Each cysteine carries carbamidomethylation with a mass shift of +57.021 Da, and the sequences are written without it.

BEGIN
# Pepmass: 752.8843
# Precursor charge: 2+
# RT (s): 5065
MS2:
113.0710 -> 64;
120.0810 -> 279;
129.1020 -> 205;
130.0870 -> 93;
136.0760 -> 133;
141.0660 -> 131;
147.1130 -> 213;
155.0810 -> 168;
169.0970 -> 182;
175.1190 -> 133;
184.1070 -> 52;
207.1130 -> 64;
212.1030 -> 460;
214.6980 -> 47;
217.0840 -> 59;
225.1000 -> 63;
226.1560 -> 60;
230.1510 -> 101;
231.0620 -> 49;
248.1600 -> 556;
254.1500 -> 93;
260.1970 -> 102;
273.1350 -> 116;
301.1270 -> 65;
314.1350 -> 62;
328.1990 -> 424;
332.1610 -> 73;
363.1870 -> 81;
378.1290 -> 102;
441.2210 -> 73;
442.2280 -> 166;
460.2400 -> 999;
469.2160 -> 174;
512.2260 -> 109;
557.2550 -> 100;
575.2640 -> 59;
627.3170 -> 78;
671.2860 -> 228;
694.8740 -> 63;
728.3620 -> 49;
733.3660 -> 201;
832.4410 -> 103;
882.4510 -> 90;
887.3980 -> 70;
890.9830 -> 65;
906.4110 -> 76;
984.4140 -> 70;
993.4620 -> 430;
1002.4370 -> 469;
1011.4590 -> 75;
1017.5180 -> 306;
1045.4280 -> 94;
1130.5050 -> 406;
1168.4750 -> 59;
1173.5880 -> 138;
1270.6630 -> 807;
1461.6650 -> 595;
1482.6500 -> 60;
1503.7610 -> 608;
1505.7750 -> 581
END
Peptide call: FSPGVGQVGATDEIK
Certainty: secure, 99%
Formula: C66H105N17O23 | Theoretical neutral mass: 1503.7569 Da | Precursor mass error: -1.9 ppm | Bonds covered: 7 of 14 | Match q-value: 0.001 | Order not shown by the fragments: F1-S2, G4-V5, G6-Q7, G9-E13
Peak labels: 147.1130 = y1, 260.1970 = y2, 733.3660 = y7, 832.4410 = y8, 1017.5180 = y10, 1270.6630 = y13, 332.1610 = b3, 129.1020 = y1-H2O, 130.0870 = y1-NH3, 627.3170 = y13-NH3++, 882.4510 = b10-H2O, 207.1130 = a2, 254.1500 = int. PGV, 120.0810 = immonium F

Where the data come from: The sample comes from Rattus norvegicus. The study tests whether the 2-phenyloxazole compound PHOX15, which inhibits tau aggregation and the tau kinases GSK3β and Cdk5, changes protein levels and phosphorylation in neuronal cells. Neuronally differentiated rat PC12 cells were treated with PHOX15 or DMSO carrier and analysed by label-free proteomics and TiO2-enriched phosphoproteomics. Enzyme: trypsin. Spectra were acquired on Q Exactive.